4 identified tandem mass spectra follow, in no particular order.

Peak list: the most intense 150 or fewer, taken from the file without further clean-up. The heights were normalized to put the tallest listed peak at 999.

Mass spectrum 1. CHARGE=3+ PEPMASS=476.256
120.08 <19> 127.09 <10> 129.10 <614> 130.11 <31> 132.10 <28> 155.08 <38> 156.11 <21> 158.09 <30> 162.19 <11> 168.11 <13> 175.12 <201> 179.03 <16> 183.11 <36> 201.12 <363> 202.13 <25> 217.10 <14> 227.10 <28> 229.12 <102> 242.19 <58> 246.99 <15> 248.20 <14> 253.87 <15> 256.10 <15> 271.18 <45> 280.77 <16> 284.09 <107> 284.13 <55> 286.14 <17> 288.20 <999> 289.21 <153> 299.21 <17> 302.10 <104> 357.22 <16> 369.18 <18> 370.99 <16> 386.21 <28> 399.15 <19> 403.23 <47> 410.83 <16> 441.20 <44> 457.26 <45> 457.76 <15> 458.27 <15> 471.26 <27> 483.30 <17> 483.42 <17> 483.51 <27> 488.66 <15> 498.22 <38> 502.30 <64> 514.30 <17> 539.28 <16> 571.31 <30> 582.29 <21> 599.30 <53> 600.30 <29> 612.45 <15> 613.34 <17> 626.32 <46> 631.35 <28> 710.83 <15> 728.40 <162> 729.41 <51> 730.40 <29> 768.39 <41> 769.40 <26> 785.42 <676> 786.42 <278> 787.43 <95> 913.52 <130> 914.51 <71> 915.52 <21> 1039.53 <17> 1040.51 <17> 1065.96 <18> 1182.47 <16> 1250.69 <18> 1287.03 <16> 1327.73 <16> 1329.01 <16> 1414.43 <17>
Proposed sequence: VEGDLKGPEVDIR
Conf.: 99%
Intensity explained: 72% | Neutral mass: 1425.746 Da
Annotated peaks: [(288.20, "y2"), (785.42, "y7"), (201.12, "a2"), (786.42, "y7 13C"), (175.12, "y1"), (728.40, "y6"), (289.21, "y2 13C"), (913.52, "y8"), (284.09, "int(EGD-H2O)"), (302.10, "int(EGD)"), (229.12, "b2"), (787.43, "y7 13C2"), (502.30, "y4"), (242.19, "int(LK)"), (284.13, "int(GPE)"), (729.41, "y6 13C"), (403.23, "y3"), (271.18, "y2-NH3"), (457.26, "y8(2+)"), (441.20, "int(PEVD)"), (768.39, "y7-NH3"), (155.08, "int(GP)"), (158.09, "y1-NH3"), (730.40, "y6 13C2"), (631.35, "y5"), (227.10, "int(PE)"), (386.21, "y3-NH3"), (769.40, "y7-NH3 13C"), (202.13, "a2 13C"), (286.14, "b3"), (299.21, "int(LKG)"), (357.22, "int(DLK)"), (457.76, "y8(2+) 13C"), (127.09, "int(GP-CO)")]

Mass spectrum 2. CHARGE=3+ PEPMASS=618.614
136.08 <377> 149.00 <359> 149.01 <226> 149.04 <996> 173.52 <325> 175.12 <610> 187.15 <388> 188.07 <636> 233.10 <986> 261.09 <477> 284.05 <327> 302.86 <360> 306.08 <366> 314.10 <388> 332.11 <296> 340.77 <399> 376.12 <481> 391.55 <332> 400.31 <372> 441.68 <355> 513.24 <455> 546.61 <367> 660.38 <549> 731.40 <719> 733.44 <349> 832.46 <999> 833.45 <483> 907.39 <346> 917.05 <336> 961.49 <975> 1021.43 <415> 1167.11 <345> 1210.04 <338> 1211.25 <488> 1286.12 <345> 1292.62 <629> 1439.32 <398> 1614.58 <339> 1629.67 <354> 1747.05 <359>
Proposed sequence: MEDSVGC(cm)LETAEEVKR
Conf.: 99%
Intensity explained: 34% | Neutral mass: 1852.820 Da
Annotated peaks: [(832.46, "y7"), (233.10, "a2"), (961.49, "y8"), (731.40, "y6"), (1292.62, "y11"), (175.12, "y1"), (660.38, "y5"), (376.12, "b3"), (261.09, "b2")]

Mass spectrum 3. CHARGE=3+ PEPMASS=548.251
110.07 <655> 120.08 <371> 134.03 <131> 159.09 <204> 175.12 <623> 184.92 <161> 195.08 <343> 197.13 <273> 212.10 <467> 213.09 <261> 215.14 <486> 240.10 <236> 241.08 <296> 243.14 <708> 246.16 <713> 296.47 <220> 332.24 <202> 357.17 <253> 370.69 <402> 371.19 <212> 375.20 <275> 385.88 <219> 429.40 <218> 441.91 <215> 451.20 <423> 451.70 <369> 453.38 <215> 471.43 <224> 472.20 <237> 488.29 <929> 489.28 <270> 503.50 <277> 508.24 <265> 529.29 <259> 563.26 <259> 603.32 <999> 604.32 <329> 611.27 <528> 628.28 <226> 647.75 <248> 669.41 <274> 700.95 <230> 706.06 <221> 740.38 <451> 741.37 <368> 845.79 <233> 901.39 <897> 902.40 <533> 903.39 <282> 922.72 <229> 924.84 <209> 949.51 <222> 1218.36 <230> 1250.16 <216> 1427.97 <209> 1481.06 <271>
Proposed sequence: QELEEIC(cm)HDLEAR
Conf.: 99%
Intensity explained: 56% | Neutral mass: 1641.731 Da
Annotated peaks: [(603.32, "y5"), (488.29, "y4"), (901.39, "y7"), (246.16, "y2"), (243.14, "int(EL)"), (110.07, "imm H"), (175.12, "y1"), (902.40, "y7 13C"), (611.27, "b5-H2O"), (215.14, "int(EL-CO)"), (740.38, "y6"), (451.20, "y7(2+)"), (370.69, "y6(2+)"), (451.70, "y7(2+) 13C"), (604.32, "y5 13C"), (241.08, "b2-NH3"), (903.39, "b7"), (375.20, "y3"), (563.26, "y9-H2O(2+)"), (240.10, "b2-H2O"), (628.28, "y10-NH3(2+)"), (371.19, "y6(2+) 13C")]

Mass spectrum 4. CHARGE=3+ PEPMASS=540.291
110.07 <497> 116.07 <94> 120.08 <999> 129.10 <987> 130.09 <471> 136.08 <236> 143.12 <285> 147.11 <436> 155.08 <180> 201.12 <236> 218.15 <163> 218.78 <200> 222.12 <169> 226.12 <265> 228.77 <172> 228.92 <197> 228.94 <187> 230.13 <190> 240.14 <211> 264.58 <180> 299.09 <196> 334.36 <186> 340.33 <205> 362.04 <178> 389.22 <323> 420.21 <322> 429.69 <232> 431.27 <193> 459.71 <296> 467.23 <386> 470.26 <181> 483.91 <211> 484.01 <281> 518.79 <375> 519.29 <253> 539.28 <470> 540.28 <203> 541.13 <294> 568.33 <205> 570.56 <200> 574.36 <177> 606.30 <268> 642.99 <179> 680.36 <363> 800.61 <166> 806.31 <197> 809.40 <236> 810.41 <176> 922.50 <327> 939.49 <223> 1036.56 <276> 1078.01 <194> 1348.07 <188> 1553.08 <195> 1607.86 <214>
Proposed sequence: KQVFGHLEFLSGEK
Conf.: 90%
Intensity explained: 35% | Neutral mass: 1617.851 Da
Annotated peaks: [(120.08, "imm F"), (129.10, "y1-H2O"), (110.07, "imm H"), (130.09, "y1-NH3"), (147.11, "y1"), (680.36, "y6"), (922.50, "y8"), (420.21, "y4"), (809.40, "y7"), (939.49, "b8"), (240.14, "b2-NH3"), (470.26, "b8(2+)")]

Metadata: organism=Homo sapiens. Proteolysis was carried out with trypsin. Tandem mass spectra were obtained on Orbitrap Fusion.